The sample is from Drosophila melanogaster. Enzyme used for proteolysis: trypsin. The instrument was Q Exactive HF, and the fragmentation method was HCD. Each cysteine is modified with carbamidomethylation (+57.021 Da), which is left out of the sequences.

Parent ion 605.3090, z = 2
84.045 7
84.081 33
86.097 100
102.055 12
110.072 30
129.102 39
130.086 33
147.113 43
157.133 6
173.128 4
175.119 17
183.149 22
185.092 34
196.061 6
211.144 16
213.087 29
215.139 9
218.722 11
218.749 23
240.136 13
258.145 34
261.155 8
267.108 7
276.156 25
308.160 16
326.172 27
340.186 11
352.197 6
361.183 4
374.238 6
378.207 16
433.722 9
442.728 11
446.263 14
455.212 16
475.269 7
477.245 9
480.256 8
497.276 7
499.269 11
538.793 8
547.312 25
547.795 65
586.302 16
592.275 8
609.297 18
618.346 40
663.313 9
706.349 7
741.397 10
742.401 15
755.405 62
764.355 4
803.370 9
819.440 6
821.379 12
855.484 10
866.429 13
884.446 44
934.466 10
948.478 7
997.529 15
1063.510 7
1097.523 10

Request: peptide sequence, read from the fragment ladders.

The precursor is at m/z 605.3090, its charge is 2+, and its neutral mass is 1208.603 Da.

y ladder, starting at 19.018 for water plus a proton, read from the C-terminus:
y1 147.113: +128.095 = K
y2 276.156: +129.043 = E
y4 446.263: +170.107 = a gap that could be A + V, or G + L/I
y5 547.312: +101.049 = T
y6 618.346: +71.034 = A
y7 755.405: +137.059 = H
y8 884.446: +129.041 = E
y9 997.529: +113.083 = L/I
Beyond the last y ion, up to the whole peptide (MH+): 212.08 = a gap that could be D + P

Here is the b series, read from the N-terminus and starting from a proton (1.007):
b2 213.087: +212.080 = a gap that could be D + P
b3 326.172: +113.085 = L/I
b4 455.212: +129.040 = E
b5 592.275: +137.063 = H
b6 663.313: +71.038 = A
b7 764.355: +101.042 = T
b8 821.379: +57.024 = G
b9 934.466: +113.087 = L/I
b10 1063.510: +129.044 = E
Taking water and the last b ion from MH+ leaves 128.09 = K

Sequence with mass gaps: [212.080 Da]LEHATGLEK. L is written for L/I.

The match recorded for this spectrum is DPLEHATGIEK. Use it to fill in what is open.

212.080 = DP (calculated 212.080)
Peptide mass: 1208.604 Da (calculated).

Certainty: confident
Fragment annotation:
147.11 y1+
276.16 y2+
446.26 y4+
547.31 y5+
618.35 y6+
755.41 y7+
378.21 y7++
884.45 y8+
442.73 y8++
997.53 y9+
499.27 y9++
547.80 y10++
213.09 b2+
326.17 b3+
455.21 b4+
592.28 b5+
663.31 b6+
764.36 b7+
821.38 b8+
934.47 b9+
1063.51 b10+
129.10 y1-H2O+
130.09 y1-NH3+
258.15 y2-H2O+
866.43 y8-H2O+
433.72 y8-H2O++
538.79 y10-H2O++
308.16 b3-H2O+
803.37 b8-H2O+
185.09 a2+
183.15 int(PL-CO)
211.14 int(PL)
267.11 int(EH)
340.19 int(PLE)
477.25 int(PLEH)
84.05 immonium E-H2O
84.08 immonium K-NH3
86.10 immonium L/I
102.06 immonium E
110.07 immonium H